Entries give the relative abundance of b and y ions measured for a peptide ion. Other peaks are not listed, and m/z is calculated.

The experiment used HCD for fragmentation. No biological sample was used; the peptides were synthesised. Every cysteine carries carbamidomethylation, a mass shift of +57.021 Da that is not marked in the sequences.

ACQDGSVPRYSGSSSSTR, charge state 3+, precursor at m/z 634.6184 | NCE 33
> 175.119|3 [y1]
> 232.075|20 [b2]
> 360.134|2 [b3]
> 450.231|2 [y4]
> 475.161|1 [b4]
> 537.263|1 [y5]
> 544.260|1 [y10^2]
> 592.786|41 [y11^2]
> 611.269|3 [b11^2]
> 624.295|1 [y6]
> 642.321|9 [y12^2]
> 681.316|3 [y7]
> 685.837|9 [y13^2]
> 714.347|71 [y14^2]
> 768.348|2 [y8]
> 771.861|65 [y15^2]
> 835.890|100 [y16^2]
> 915.905|2 [y17^2]
> 931.412|3 [y9]

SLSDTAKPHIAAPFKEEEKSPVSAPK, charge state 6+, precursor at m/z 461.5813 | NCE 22
> 147.113|6 [y1]
> 201.123|84 [b2]
> 201.621|2 [y4^2]
> 244.166|24 [y2]
> 288.155|3 [b3]
> 299.682|42 [y6^2]
> 313.163|4 [b9^3]
> 315.203|5 [y3]
> 343.198|23 [y7^2]
> 350.857|8 [b10^3]
> 374.536|7 [b11^3]
> 398.216|6 [b12^3]
> 400.875|3 [y11^3]
> 402.235|72 [y4]
> 403.182|2 [b4]
> 443.573|3 [y12^3]
> 469.241|33 [b9^2]
> 471.766|7 [y9^2]
> 492.596|2 [y13^3]
> 501.303|10 [y5]
> 524.947|40 [y14^3]
> 525.783|2 [b10^2]
> 536.288|100 [y10^2]
> 548.626|27 [y15^3]
> 561.301|2 [b11^2]
> 572.305|36 [y16^3]
> 596.820|7 [b12^2]
> 598.356|15 [y6]
> 600.809|14 [y11^2]
> 608.316|6 [b17^3]
> 610.000|6 [y17^3]
> 651.330|3 [b18^3]
> 685.388|4 [y7]
> 688.037|3 [y19^3]
> 718.880|3 [b14^2]
> 786.917|8 [y14^2]
> 822.436|2 [y15^2]
> 857.954|3 [y16^2]

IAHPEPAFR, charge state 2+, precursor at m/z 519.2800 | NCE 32
> 175.119|7 [y1]
> 185.128|1 [b2]
> 322.187|39 [y2]
> 358.690|8 [y6^2]
> 427.219|37 [y7^2]
> 462.738|3 [y8^2]
> 490.277|18 [y4]
> 548.283|2 [b5]
> 619.320|4 [y5]
> 716.373|100 [y6]
> 853.432|4 [y7]
> 863.441|1 [b8]
> 924.469|2 [y8]